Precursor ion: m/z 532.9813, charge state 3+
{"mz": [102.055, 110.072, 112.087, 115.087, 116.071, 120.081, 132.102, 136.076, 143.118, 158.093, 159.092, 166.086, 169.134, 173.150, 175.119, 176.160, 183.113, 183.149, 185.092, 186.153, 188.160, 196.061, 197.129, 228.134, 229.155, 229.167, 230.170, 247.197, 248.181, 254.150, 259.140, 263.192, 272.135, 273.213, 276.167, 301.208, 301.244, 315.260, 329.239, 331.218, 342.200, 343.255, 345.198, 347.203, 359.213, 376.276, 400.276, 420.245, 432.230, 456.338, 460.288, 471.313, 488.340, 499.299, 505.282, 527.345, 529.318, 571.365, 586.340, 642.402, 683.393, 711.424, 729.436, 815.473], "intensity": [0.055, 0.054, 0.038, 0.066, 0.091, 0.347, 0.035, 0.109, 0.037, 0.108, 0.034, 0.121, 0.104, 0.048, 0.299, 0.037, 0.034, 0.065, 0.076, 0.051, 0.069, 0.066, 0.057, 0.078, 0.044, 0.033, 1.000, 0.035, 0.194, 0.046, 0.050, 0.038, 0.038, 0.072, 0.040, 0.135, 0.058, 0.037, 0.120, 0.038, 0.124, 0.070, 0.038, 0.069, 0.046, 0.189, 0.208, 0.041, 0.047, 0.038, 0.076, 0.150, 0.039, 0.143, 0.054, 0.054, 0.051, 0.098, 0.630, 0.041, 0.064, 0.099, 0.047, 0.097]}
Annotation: y1+ 175.119, y2+ 276.167, y3+ 347.203, y4+ 460.288, y8+ 815.473, b1+ 301.208, b2+ 400.276, b3+ 471.313, b4+ 586.340, b5+ 683.393, y1-NH3+ 158.093, y2-NH3+ 259.140, a1+ 273.213, internal VGA 228.134, internal PVG 254.150, Imm-R-NH3 112.087, intact tag 230.170
Top hit: (tmt)-AVADPVGAVQLATR, confident
Probable second peptide in the scan: (tmt)-ILDASVAAEPINR (3+, m/z 533.31): b2+ 456.338, y4+ 499.299, b3+ 571.365, b4+ 642.402, b5+ 729.436

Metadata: Sampled organism(s): Emiliania huxleyi. Digestion enzyme: trypsin. Peptides were fragmented with HCD and the spectra were recorded on Q Exactive HF.